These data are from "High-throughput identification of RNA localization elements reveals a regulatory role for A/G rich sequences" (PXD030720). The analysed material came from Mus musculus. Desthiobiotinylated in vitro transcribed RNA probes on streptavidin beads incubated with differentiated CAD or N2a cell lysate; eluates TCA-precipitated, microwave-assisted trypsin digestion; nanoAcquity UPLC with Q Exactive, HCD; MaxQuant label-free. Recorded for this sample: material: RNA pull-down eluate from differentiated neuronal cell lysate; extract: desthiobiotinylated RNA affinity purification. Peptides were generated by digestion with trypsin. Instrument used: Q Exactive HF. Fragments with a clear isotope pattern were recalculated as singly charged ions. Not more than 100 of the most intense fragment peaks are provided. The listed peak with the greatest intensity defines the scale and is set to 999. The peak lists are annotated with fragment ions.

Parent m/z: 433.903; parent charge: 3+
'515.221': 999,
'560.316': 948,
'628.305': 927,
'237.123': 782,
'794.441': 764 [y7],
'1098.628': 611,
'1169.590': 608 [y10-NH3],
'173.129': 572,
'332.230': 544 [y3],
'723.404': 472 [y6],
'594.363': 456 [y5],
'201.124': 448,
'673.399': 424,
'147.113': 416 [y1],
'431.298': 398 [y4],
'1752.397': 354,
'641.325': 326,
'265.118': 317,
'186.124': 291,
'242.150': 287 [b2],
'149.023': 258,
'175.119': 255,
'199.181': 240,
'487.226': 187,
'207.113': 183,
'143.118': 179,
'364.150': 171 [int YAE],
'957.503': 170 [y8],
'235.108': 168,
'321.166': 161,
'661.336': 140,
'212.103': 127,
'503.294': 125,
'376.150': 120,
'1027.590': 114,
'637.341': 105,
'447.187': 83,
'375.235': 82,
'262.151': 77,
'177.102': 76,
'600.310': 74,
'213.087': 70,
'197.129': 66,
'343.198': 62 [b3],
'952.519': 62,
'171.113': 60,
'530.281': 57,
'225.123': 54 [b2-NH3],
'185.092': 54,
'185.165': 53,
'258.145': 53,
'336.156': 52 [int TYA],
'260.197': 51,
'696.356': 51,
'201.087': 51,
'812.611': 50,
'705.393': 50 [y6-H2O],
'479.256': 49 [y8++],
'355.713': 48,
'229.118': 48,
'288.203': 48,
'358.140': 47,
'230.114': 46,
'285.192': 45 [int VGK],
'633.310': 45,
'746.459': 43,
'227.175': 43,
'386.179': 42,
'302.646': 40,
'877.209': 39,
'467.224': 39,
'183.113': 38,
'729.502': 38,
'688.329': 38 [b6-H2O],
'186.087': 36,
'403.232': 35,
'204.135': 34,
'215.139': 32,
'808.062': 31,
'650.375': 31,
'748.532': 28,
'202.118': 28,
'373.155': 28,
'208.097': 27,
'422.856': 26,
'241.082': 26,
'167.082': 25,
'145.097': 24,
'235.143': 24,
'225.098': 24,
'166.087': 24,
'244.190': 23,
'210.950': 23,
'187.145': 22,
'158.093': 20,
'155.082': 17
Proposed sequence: IQTYAEYVGKK
Confidence: very high
Explained intensity: 29%
Bond coverage: 8 of 10
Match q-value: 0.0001
From protein: Poly(A)-specific ribonuclease PARN (Parn, Q8VDG3)
Protein positions: 499-509
Protein's organism: Mus musculus
Precursor neutral mass: 1298.687 Da